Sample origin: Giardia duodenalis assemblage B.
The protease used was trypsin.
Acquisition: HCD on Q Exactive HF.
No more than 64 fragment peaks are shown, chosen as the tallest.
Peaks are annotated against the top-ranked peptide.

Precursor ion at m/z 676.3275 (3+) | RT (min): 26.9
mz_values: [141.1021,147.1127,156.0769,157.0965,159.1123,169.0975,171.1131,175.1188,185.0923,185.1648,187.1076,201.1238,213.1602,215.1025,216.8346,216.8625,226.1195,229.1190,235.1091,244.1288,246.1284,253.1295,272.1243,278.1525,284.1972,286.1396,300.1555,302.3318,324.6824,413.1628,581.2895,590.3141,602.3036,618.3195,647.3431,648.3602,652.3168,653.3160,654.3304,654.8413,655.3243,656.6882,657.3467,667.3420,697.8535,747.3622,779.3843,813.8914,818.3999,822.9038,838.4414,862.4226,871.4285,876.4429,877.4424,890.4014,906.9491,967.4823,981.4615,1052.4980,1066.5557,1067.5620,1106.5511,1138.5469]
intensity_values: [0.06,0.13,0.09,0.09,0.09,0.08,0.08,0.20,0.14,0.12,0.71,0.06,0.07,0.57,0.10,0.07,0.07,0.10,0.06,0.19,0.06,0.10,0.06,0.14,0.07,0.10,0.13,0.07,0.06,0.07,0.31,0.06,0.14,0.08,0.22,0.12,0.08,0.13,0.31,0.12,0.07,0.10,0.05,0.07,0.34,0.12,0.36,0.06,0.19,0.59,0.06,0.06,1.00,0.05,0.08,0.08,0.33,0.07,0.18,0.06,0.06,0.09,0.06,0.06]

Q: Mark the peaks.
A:
mz,ion
141.10,AP-CO internal
157.10,PS-CO internal
169.10,AP internal
171.11,VA internal
175.12,y1+
185.09,PS internal
187.11,a2+
201.12,VT internal
215.10,b2+
286.14,b3+
324.68,y5++
581.29,y16+++
590.31,y10++
648.36,y5+
654.33,y12++
697.85,y13++
779.38,y14++
813.89,y15-H2O++
822.90,y15++
862.42,y16-H2O++
871.43,y16++
906.95,y17++

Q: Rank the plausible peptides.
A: DVAPSYSGAVTTTEPGYRR
Chance of being right: 90%
Apparently also in the isolation window: LDAAYAESDQLR (2+, m/z 676.32): b2+ 229.12, b3+ 300.16, y5+ 618.32, y6+ 747.36, y7+ 818.40, y8+ 981.46, y9+ 1052.50